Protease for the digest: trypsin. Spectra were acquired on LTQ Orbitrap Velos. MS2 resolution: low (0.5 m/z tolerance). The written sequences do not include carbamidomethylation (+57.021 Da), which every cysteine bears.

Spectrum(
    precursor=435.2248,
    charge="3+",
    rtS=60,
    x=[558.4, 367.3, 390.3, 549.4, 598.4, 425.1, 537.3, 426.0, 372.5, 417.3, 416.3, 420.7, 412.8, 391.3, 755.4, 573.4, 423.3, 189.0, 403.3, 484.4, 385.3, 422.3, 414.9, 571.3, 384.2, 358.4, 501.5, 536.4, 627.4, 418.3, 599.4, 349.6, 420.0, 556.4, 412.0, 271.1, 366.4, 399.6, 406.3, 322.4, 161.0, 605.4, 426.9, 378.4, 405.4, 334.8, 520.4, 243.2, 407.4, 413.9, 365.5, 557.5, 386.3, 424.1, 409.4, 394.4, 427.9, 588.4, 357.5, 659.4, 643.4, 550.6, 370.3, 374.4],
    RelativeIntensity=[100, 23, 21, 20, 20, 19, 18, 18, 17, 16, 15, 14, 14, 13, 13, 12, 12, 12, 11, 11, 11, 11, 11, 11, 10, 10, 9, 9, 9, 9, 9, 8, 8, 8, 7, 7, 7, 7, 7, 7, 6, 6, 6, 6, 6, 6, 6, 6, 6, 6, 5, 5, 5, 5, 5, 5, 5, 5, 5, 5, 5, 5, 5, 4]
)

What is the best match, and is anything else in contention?
GMPIATPVFDGAK (99%)

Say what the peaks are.
b2 at 189.0, y7++ at 367.3, b8++ at 384.2, y4 at 390.3, y5 at 537.3, y11++ at 558.4, b6 at 571.3

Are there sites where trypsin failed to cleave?
None.

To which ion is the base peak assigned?
The ion y11++ gives the peak at m/z 558.4; it corresponds to the last 11 residues (PIATPVFDGAK), charge 2+.

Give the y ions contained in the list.
y4, y5, y7 and y11.

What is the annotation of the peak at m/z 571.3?
m/z 571.3 corresponds to b6, i.e. the first 6 residues (GMPIAT), charge 1+.